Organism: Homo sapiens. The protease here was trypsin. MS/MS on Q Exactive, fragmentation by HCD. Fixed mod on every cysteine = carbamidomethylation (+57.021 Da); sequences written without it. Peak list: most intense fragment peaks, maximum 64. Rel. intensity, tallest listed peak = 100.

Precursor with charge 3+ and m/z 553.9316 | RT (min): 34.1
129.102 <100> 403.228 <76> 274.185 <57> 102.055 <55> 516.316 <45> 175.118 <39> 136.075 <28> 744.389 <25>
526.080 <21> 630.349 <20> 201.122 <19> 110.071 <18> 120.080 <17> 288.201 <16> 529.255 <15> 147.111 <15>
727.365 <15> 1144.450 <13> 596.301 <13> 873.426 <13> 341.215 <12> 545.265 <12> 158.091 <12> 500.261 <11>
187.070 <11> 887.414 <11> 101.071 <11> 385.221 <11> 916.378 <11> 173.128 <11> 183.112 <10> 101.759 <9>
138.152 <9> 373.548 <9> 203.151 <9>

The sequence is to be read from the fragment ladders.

Neutral mass 1658.773 Da (precursor m/z 553.9316, 3+).

y ladder as read from the C-terminus, with water plus a proton (19.018) as the base:
y1 175.118: +156.100 = R
y2 274.185: +99.067 = V
y3 403.228: +129.043 = E
y4 516.316: +113.088 = L/I
y5 630.349: +114.033 = N
y6 744.389: +114.040 = N
y7 873.426: +129.037 = E
How far from the last y ion to MH+? 786.35 = a gap that this step does not resolve

b fragments, read from the N-terminus, starting with one proton (1.007):
b(n) 529.255: +528.248 = a gap that this step does not resolve
b(n) 916.378: +387.123 = a gap that this step does not resolve
b(n) 1144.450: +228.072 = a mass that would fit N + N

Across the two ladders, b 529.255 to the complement of y 873.426: 258.11 = a gap that this step does not resolve

Result: (528.248 Da)(258.11 Da)ENNLEVR, incomplete where a mass is shown. Read L as L or I.

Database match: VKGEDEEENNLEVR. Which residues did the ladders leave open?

528.248 Da is VKGED, whose residues add up to 528.254.
258.11 Da is EE, whose residues add up to 258.085.
Calculated mass 1658.775 Da; observed 1658.773 Da.

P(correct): 0.98
Fragment annotation: y1+ (175.118); y2+ (274.185); y3+ (403.228); y4+ (516.316); y5+ (630.349); y6+ (744.389); y7+ (873.426); b5+ (529.255); b8+ (916.378); b10+ (1144.450); y1-NH3+ (158.091); y3-H2O+ (385.221); y6-NH3+ (727.365); int. GE (187.070); imm E (102.055)